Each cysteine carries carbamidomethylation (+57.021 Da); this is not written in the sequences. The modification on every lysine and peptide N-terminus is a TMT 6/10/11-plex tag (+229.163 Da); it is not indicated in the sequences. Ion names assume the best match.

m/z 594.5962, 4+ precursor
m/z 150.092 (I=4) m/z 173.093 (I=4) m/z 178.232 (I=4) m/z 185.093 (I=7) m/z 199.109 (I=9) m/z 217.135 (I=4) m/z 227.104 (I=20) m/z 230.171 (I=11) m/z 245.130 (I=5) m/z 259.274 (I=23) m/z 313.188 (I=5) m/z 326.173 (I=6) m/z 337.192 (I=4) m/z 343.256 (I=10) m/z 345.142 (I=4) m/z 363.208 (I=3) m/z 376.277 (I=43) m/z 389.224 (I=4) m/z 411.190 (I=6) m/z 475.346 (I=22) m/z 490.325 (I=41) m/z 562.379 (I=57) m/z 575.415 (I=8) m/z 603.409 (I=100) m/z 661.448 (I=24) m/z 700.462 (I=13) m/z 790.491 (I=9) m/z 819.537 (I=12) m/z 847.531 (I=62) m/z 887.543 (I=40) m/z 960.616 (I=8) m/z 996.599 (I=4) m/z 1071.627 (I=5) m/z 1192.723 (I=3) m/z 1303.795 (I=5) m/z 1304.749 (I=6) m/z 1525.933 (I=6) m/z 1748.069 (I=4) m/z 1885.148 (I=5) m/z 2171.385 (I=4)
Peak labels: 376.277 -> y1 +K, 475.346 -> y2 +V, 562.379 -> y3 +S, 661.448 -> y4 +V, 790.491 -> y5 +E, 887.543 -> y6 +P, 1071.627 -> y8 +PS, 343.256 -> b1 +L, 490.325 -> b2 +F, 603.409 -> b3 +I, 700.462 -> b4 +P, 847.531 -> b5 +F, 960.616 -> b6 +I, 1304.749 -> b10, 575.415 -> a3, 819.537 -> a5, 173.093 -> int(TA), 185.093 -> int(PS), 199.109 -> int(PE-28), 217.135 -> int(PF-28), 227.104 -> int(PE), 245.130 -> int(PF), 326.173 -> int(PEV), 345.142 -> int(TAGD), 411.190 -> int(PSPE), 230.171 -> whole tag
Leading candidate: LFIPFITAGDPSPEVSVK
Match probability: 99%
Mods: only the fixed ones; Elemental formula: C107[13C]8H181N21[15N]2O30; Precursor error: +0.1 ppm; Bond coverage: 13 of 17; Stretches of unproven order: T7-D10, P11-S12

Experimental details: organism=Bacillus subtilis PY79. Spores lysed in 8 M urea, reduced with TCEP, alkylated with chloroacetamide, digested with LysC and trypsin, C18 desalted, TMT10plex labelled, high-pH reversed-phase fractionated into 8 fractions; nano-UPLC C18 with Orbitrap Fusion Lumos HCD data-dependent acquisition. Sample details: strain: PY79; material: mature spores; extract: high pH reversed-phase peptide fraction; fraction: 7. Enzyme: trypsin.